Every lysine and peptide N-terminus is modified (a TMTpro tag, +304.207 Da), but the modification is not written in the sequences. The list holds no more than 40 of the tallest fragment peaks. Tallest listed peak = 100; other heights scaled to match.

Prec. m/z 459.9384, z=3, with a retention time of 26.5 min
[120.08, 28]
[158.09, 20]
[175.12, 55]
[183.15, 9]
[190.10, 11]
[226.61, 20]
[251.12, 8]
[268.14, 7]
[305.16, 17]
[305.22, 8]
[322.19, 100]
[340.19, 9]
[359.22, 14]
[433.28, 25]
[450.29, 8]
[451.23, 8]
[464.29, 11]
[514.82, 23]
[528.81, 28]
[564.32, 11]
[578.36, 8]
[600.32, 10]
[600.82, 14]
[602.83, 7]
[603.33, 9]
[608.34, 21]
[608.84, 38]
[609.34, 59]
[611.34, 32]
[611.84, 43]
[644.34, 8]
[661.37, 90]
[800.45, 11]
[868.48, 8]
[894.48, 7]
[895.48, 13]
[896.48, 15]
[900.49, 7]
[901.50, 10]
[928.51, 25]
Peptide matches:
  QQRPLEFR	near certain
Modified residues: only the fixed ones; Error: +6.1 ppm; Bonds covered: 6 of 7; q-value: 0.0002; Protein's organism: Mus musculus; Neutral mass: 1376.793 Da
Peak labels: {"175.12": "y1", "322.19": "y2", "451.23": "y3", "564.32": "y4", "661.37": "y5", "433.28": "b1", "359.22": "b3²⁺", "464.29": "b5²⁺", "528.81": "b6²⁺", "158.09": "y1-NH3", "305.16": "y2-NH3", "644.34": "y5-NH3", "800.45": "y6-NH3", "928.51": "y7-NH3", "340.19": "int PLE", "120.08": "imm(F)", "305.22": "cleaved tag"}

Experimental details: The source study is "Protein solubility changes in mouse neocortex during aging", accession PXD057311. The sample analysed here came from Mus musculus. Recorded for this sample: run type: fraction series; material: neocortex; fraction: basic pH fraction 64. Digestion: trypsin. Fragment spectra were generated by HCD and measured on Orbitrap Exploris 480.